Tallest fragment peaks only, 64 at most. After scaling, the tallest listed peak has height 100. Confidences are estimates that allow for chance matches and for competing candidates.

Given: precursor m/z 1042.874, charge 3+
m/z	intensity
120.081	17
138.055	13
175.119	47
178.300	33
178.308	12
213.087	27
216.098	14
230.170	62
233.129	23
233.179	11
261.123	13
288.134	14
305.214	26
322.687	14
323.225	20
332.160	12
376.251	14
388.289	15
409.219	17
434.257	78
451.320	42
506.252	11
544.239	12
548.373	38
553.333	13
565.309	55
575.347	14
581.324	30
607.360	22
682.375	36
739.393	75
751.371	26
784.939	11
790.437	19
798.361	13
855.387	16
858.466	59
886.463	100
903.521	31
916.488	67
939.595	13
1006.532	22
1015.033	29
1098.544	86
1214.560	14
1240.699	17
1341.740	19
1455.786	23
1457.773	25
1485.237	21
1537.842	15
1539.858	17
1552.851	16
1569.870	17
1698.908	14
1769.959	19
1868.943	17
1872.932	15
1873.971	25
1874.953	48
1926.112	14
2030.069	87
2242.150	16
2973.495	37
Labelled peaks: {"y1": 175.119, "y3": 409.219, "y5": 565.309, "y7": 751.371, "y9": 1240.699, "y10": 1341.740, "y11": 1455.786, "y12++": 784.939, "y16++": 1015.033, "b1": 434.257, "b2": 581.324, "b3": 682.375, "b4": 739.393, "b5": 886.463, "b7": 1098.544, "y16-NH3++": 1006.532, "a2": 553.333, "a5": 858.466, "internal PYA": 332.160, "internal PDPYA": 544.239, "immonium F": 120.081, "intact tag": 305.214}
Likeliest peptide: [TMTpro]-EFTGFPDPYAELNTGK[TMTpro]GEGVAYR
Posterior probability: 99%
Could also be: -
Chemical formula: C130[13C]14H214N30[15N]4O43
Monoisotopic mass: 3125.5955 Da
Explained intensity: 45%
Bond coverage: 14 of 22
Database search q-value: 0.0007
Taxon: Mus musculus
Observed mass: 3125.600 Da
Order not fixed by the main ion series: P6-D7, P8-E11, G15-K16, G17-E18, G19-V20, A21-Y22

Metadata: The specimen is from Mus musculus. Sample conditions: strain: C57BL/6J; genotype: wild type; mixed in run: ages 6, 15, 24 and 30 months. The enzyme used for digestion was trypsin. MS/MS acquired on Orbitrap Fusion Lumos.